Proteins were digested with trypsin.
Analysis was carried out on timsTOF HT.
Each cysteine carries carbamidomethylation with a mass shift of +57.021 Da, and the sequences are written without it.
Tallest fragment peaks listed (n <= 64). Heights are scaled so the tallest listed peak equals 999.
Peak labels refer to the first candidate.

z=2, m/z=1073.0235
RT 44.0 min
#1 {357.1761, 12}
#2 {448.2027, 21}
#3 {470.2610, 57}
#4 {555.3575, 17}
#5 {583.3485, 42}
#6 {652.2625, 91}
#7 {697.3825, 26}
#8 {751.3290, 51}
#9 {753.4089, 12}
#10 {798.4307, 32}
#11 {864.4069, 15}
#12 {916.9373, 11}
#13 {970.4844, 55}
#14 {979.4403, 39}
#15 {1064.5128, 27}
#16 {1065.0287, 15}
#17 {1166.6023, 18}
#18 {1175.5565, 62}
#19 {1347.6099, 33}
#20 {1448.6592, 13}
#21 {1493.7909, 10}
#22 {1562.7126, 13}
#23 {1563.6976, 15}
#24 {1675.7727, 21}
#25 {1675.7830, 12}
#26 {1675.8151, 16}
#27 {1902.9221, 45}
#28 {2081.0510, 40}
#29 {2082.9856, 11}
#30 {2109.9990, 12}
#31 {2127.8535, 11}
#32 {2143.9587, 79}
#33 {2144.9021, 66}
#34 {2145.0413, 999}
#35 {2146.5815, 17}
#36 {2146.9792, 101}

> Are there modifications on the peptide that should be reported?
Yes, the peptide has oxidation on M17.

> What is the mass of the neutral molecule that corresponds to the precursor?
The neutral mass is 2144.032 Da, from (m/z − 1.00728) × 2.

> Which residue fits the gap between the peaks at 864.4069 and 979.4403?
Delta = 115.0334; match: aspartate (D) (residue mass 115.0269).

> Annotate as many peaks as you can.
m/z 448.2027: y4
m/z 652.2625: y6 +GM[Oxidation]
m/z 751.3290: y7 +V
m/z 864.4069: y8 +I
m/z 979.4403: y9 +D
m/z 1175.5565: y11 +PV
m/z 1347.6099: y13 +GD
m/z 1448.6592: y14 +T
m/z 1562.7126: y15 +N
m/z 1675.7830: y16 +I
m/z 1902.9221: y19 +AGV
m/z 470.2610: b5
m/z 583.3485: b6 +I
m/z 697.3825: b7 +N
m/z 798.4307: b8 +T
m/z 970.4844: b10 +GD
m/z 1166.6023: b12 +PV
m/z 1493.7909: b15 +DIV
m/z 1064.5128: prec-NH3++
m/z 2145.0413: prec
m/z 357.1761: int EAGV

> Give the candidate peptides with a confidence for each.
{"IEAGVINTGDPVDIVGM[Oxidation]GDEK": "99%"}

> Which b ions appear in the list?
b5, b6, b7, b8, b10, b12 and b15.

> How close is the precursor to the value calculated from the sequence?
m/z calculated: 1073.0226. Resulting error: +0.8 ppm.